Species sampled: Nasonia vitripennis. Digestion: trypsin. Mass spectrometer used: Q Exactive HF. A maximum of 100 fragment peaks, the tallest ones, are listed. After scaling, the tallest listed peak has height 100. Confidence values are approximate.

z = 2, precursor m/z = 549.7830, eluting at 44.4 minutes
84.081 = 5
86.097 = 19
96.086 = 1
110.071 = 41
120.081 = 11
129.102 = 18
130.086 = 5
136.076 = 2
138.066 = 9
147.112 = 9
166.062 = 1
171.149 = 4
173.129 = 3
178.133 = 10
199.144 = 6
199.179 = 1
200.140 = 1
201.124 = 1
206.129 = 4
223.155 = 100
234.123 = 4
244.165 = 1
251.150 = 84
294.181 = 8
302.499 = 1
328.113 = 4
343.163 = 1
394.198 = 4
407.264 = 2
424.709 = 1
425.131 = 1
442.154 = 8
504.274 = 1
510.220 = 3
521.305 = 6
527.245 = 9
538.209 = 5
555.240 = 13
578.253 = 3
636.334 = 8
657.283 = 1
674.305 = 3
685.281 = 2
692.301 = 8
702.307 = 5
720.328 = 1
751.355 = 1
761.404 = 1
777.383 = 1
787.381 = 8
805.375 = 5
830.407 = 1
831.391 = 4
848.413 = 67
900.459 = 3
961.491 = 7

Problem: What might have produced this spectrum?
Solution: {"HLPDDNLFK": "near certain, 99%"}

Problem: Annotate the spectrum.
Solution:
- immonium K-NH3, 84.08
- immonium L/I, 86.10
- immonium H, 110.07
- immonium F, 120.08
- y1-H2O+, 129.10
- y1-NH3+, 130.09
- y1+, 147.11
- a2+, 223.16
- b2+, 251.15
- y2+, 294.18
- int. PDD, 328.11
- int. DNL, 343.16
- y3+, 407.26
- y7++, 424.71
- int. PDDN, 442.15
- y4-NH3+, 504.27
- y4+, 521.31
- int. PDDNL, 555.24
- b5+, 578.25
- y5+, 636.33
- b6+, 692.30
- int. PDDNLF, 702.31
- y6+, 751.36
- a7+, 777.38
- b7-H2O+, 787.38
- b7+, 805.38
- y7-H2O+, 830.41
- y7-NH3+, 831.39
- y7+, 848.41
- y8+, 961.49